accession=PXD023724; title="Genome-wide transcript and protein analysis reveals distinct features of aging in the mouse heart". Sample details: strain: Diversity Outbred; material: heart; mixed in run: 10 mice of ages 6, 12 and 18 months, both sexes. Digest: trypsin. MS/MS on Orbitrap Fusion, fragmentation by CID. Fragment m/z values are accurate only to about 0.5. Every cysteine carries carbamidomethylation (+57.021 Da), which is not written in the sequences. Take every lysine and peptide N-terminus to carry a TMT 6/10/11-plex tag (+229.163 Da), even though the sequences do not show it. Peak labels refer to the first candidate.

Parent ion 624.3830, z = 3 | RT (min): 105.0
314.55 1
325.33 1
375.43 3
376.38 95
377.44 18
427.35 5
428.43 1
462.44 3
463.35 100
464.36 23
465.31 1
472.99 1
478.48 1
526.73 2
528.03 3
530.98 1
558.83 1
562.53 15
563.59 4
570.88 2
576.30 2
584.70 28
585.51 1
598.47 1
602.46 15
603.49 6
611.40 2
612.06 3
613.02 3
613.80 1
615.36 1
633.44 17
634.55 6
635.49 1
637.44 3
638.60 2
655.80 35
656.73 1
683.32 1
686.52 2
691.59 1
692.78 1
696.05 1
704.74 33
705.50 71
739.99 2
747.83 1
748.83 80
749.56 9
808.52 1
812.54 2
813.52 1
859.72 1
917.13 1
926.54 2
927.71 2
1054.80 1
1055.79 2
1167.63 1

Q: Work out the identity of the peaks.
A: 463.35 [y2]; 376.38 [y1]; 748.83 [b13^2]; 655.80 [b11^2]; 704.74 [b12^2 or y5]; 584.70 [b9^2]; 464.36 [y2 isotope]; 377.44 [y1 isotope]; 633.44 [y4]; 602.46 [b4]; 562.53 [y3]; 603.49 [b4 isotope]; 634.55 [y4 isotope]; 563.59 [y3 isotope]; 528.03 [b8^2]; 927.71 [y7-18]; 812.54 [b6]; 813.52 [b6 isotope]

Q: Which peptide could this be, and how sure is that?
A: TSALPINQIAAVSK - 99%